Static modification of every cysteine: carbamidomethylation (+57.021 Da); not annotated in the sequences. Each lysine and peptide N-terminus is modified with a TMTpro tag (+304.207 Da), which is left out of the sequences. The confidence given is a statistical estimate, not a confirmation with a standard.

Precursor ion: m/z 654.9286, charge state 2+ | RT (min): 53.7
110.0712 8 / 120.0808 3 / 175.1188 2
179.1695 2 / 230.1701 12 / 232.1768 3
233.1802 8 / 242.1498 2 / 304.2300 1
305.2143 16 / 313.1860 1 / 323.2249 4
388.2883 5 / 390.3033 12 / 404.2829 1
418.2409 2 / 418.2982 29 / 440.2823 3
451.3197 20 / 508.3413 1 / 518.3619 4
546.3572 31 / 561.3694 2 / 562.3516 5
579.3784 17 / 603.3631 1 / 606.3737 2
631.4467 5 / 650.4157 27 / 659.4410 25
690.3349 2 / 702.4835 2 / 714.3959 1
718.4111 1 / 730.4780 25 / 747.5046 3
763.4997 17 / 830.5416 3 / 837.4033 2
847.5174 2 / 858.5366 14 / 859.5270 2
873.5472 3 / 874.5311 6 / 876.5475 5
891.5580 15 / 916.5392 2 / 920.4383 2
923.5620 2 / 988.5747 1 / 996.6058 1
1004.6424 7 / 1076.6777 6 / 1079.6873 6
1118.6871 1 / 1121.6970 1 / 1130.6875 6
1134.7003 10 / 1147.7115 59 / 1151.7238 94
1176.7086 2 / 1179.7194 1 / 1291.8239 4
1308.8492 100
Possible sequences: {"VAALAQK": "55%", "VAAALQK": "20%"}
The order of two neighbouring residues is in doubt.
Precursor neutral mass: 1307.843 Da
Fragment annotation, taking the likeliest candidate:
110.0712 8 [?] / 120.0808 3 [?] / 175.1188 2 [?]
179.1695 2 [?] / 230.1701 12 [?] / 232.1768 3 [?]
233.1802 8 [?] / 242.1498 2 [?] / 304.2300 1 [?]
305.2143 16 [tag ion] / 313.1860 1 [LAQ internal] / 323.2249 4 [?]
388.2883 5 [?] / 390.3033 12 [?] / 404.2829 1 [b1]
418.2409 2 [?] / 418.2982 29 [?] / 440.2823 3 [?]
451.3197 20 [y1] / 508.3413 1 [?] / 518.3619 4 [a3]
546.3572 31 [b3] / 561.3694 2 [y2-H2O] / 562.3516 5 [y2-NH3]
579.3784 17 [y2] / 603.3631 1 [?] / 606.3737 2 [?]
631.4467 5 [a4] / 650.4157 27 [y3] / 659.4410 25 [b4]
690.3349 2 [?] / 702.4835 2 [a5] / 714.3959 1 [?]
718.4111 1 [?] / 730.4780 25 [b5] / 747.5046 3 [?]
763.4997 17 [y4] / 830.5416 3 [a6] / 837.4033 2 [?]
847.5174 2 [?] / 858.5366 14 [b6] / 859.5270 2 [?]
873.5472 3 [?] / 874.5311 6 [?] / 876.5475 5 [?]
891.5580 15 [?] / 916.5392 2 [?] / 920.4383 2 [?]
923.5620 2 [?] / 988.5747 1 [?] / 996.6058 1 [?]
1004.6424 7 [?] / 1076.6777 6 [?] / 1079.6873 6 [?]
1118.6871 1 [?] / 1121.6970 1 [?] / 1130.6875 6 [?]
1134.7003 10 [?] / 1147.7115 59 [?] / 1151.7238 94 [?]
1176.7086 2 [?] / 1179.7194 1 [?] / 1291.8239 4 [?]
1308.8492 100 [p]

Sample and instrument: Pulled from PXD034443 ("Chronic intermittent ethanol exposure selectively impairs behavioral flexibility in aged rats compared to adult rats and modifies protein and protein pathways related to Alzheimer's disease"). organism=Rattus norvegicus. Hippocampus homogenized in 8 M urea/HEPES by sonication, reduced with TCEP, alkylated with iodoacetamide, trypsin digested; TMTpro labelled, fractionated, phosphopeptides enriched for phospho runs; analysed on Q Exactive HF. Proteins were proteolysed with trypsin. Spectra were acquired on Q Exactive HF.